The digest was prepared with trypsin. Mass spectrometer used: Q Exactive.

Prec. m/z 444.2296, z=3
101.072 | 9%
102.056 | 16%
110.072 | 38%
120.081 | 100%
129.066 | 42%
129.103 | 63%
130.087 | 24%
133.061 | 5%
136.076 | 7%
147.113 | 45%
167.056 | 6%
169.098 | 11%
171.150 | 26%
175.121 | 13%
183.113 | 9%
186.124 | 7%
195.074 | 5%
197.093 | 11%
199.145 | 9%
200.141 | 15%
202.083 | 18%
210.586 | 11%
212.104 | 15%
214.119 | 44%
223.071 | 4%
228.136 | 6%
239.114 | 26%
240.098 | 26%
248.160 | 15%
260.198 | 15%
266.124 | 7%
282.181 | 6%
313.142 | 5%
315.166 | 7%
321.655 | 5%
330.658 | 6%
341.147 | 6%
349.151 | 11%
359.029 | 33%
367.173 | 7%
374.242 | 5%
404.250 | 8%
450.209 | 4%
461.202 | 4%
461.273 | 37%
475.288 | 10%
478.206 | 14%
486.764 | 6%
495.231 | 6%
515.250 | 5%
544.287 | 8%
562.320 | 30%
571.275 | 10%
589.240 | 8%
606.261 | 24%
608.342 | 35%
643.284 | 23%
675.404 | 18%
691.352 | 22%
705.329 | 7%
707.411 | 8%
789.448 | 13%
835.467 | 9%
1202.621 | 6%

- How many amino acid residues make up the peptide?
  Residue count: 11.

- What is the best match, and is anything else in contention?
  - EQTHQVFSNLK (prob. 99%)

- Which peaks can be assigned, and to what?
  101.072 [immonium Q]; 102.056 [a1]; 110.072 [immonium H]; 120.081 [immonium F]; 129.103 [y1-H2O]; 130.087 [y1-NH3]; 147.113 [y1]; 240.098 [b2-H2O]; 260.198 [y2]; 315.166 [SNL internal]; 341.147 [b3-H2O]; 349.151 [FSN internal]; 367.173 [QTH internal]; 374.242 [y3]; 461.273 [y4]; 478.206 [b4-H2O]; 486.764 [y8++]; 495.231 [QTHQ internal]; 606.261 [b5-H2O]; 608.342 [y5]; 705.329 [b6-H2O]; 707.411 [y6]; 835.467 [y7]

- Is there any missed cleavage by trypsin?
  None present.

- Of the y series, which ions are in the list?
  y1, y2, y3, y4, y5, y6, y7 and y8.

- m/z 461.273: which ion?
  m/z 461.273 corresponds to y4, i.e. the last 4 residues (SNLK), charge 1+.

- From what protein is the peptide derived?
  2-iminobutanoate/2-iminopropanoate deaminase (ridA, P37552), residues 48 to 58.